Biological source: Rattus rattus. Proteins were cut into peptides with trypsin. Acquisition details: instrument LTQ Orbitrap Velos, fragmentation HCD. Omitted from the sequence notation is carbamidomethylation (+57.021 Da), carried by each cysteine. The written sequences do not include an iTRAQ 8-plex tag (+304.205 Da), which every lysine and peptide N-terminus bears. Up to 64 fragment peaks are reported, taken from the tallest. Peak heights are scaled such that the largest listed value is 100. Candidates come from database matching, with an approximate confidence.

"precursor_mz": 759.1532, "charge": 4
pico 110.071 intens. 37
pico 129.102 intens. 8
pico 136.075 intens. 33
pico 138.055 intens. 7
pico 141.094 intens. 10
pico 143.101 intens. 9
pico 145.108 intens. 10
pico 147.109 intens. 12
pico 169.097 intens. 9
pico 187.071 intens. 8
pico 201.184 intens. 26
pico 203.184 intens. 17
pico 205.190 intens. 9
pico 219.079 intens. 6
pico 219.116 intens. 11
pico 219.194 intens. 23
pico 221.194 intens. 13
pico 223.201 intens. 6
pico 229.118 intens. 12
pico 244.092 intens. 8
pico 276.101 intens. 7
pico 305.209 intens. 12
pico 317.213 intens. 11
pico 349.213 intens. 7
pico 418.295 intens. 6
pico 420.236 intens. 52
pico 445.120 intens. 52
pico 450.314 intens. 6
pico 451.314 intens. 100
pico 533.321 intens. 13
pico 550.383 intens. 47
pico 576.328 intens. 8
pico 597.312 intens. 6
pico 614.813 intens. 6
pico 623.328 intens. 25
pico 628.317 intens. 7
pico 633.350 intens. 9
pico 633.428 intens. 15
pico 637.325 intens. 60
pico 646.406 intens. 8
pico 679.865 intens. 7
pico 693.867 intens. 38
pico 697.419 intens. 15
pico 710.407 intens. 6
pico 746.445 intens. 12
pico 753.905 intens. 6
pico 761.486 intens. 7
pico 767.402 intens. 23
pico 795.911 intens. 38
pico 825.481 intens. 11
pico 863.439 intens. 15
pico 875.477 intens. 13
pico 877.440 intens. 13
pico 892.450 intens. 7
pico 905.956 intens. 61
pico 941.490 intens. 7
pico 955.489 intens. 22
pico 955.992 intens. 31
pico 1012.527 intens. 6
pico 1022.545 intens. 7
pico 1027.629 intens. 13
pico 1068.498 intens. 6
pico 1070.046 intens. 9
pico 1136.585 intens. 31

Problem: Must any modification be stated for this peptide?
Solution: Yes. What should be reported: deamidation on N1 and oxidation on M21.

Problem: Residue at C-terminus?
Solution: Residue: lysine (K).

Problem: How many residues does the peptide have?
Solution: Its length is 23 residues.

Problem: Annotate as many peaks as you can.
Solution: {"y1": 451.31, "b14++": 905.96, "b9++": 637.33, "b1": 420.24, "y2": 550.38, "b10++": 693.87, "b12++": 795.91, "immonium H": 110.07, "immonium Y": 136.08, "b8": 1136.59, "b15++ M+1": 955.99, "b11++": 767.40, "b15++": 955.49, "y3": 697.42, "y3-CH4SO": 633.43, "b13++": 877.44, "b6": 875.48, "internal-LD": 229.12, "intact tag": 305.21, "y3-CH4SO++": 317.21, "y5": 825.48, "b4": 633.35, "internal-DA": 187.07, "internal-DAG": 244.09, "b3": 576.33, "internal-GAM(+15.99)": 276.10, "y5-CH4SO": 761.49, "b9-H2O++": 628.32, "y3++": 349.21, "b7": 1022.55, "internal-AM(+15.99)": 219.08}

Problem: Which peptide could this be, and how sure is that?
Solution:
  N(+0.98)GVGLEFNHLFGYGVLDAGAM(+15.99)VK (prob. 0.99)

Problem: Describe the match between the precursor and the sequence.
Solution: m/z (calc) = 759.1546; error = -1.8 ppm.